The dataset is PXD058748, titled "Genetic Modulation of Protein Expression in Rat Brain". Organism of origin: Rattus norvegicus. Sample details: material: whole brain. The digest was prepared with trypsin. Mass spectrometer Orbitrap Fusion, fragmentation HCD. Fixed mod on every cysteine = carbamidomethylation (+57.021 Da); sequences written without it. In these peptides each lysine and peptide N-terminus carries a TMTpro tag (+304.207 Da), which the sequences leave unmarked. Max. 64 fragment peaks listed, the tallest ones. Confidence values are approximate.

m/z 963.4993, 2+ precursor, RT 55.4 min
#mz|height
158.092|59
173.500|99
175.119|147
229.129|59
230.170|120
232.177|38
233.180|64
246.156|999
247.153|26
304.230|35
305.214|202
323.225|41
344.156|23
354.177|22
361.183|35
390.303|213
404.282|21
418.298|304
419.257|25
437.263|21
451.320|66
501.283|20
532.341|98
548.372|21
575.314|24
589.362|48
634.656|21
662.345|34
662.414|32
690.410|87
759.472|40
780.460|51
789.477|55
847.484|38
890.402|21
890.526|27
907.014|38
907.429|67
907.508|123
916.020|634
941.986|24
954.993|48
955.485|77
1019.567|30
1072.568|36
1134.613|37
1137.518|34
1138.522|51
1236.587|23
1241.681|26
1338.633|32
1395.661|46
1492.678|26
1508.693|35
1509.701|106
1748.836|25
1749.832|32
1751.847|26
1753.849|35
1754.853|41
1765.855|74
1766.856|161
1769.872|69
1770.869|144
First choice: INGTVTENMSLTDAR 99%
Modifications: only the fixed ones | Molecular formula: C73[13C]7H137N21[15N]2O29S | Monoisotopic mass: 1924.9849 Da | Observed mass: 1924.984 Da | Stretches of unproven order: N8-M9, L11-T12
Peak assignments: 158.092 -> y1-NH3; 175.119 -> y1; 229.129 -> y2-NH3; 246.156 -> y2; 305.214 -> tag ion; 344.156 -> y3-NH3; 361.183 -> y3; 390.303 -> a1; 418.298 -> b1; 532.341 -> b2; 575.314 -> y5; 589.362 -> b3; 662.345 -> y6; 662.414 -> a4; 690.410 -> b4; 789.477 -> b5; 890.402 -> y8-NH3; 890.526 -> b6; 907.429 -> y8; 954.993 -> precursor-NH3 2+; 1019.567 -> b7; 1137.518 -> y10; 1236.587 -> y11; 1508.693 -> y14